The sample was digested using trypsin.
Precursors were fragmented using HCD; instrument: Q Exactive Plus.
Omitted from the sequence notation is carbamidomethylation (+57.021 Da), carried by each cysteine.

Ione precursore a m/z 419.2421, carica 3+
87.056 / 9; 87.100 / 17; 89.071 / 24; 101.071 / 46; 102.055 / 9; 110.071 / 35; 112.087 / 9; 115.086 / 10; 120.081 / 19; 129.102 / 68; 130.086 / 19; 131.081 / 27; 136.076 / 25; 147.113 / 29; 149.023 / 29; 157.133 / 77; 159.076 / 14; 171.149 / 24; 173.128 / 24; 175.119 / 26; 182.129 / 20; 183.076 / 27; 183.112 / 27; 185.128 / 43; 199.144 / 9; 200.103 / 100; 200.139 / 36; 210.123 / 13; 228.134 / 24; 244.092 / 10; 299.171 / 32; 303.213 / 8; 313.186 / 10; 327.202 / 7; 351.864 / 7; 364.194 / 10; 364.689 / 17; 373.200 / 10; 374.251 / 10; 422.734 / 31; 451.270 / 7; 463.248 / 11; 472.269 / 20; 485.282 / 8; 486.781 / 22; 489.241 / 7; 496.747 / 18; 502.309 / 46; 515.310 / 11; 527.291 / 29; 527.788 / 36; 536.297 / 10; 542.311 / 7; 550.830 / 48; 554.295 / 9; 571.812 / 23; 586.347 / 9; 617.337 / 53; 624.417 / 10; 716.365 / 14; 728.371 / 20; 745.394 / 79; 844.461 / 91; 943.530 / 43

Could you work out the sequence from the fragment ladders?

Precursor (3+) at m/z 419.2421: neutral mass 1254.704 Da.

y ions: C-terminus first, starting mass water plus a proton (19.018):
y1 147.113: +128.095 = K
y2 303.213: +156.100 = R
y3 374.251: +71.038 = A
y4 502.309: +128.058 = Q
y5 617.337: +115.028 = D
y6 745.394: +128.057 = Q
y7 844.461: +99.067 = V
y8 943.530: +99.069 = V
Last y ion to MH+: 312.18 = an open gap

b ladder, read from the N-terminal end, beginning with a proton (1.007):
b2 185.128: +184.121 = maybe A + L/I; order not shown
b3 313.186: +128.058 = Q

Partial sequence: (184.121 Da)QVVQDQARK.

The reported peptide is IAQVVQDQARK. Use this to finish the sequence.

184.121 = IA (calculated 184.121)
The peptide's calculated mass is 1254.704 Da.

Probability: 99%
Explained peaks: 200.103 -> int AQ; 844.461 -> y7; 745.394 -> y6; 157.133 -> a2; 129.102 -> y1-H2O; 617.337 -> y5; 101.071 -> imm. Q; 502.309 -> y4; 943.530 -> y8; 185.128 -> b2; 200.139 -> int QV-CO; 527.788 -> y9-NH3++; 299.171 -> int AQV; 422.734 -> y7++; 147.113 -> y1; 527.291 -> y9-H2O++; 228.134 -> int QV; 171.149 -> int VV-CO; 571.812 -> y10++; 728.371 -> y6-NH3; 472.269 -> y8++; 130.086 -> y1-NH3; 364.689 -> y6-NH3++; 536.297 -> y9++; 374.251 -> y3; 244.092 -> int QD; 364.194 -> y6-H2O++; 313.186 -> b3; 373.200 -> y6++; 199.144 -> int VV; 112.087 -> imm. R-NH3; 485.282 -> y4-NH3; 303.213 -> y2; 327.202 -> int QVV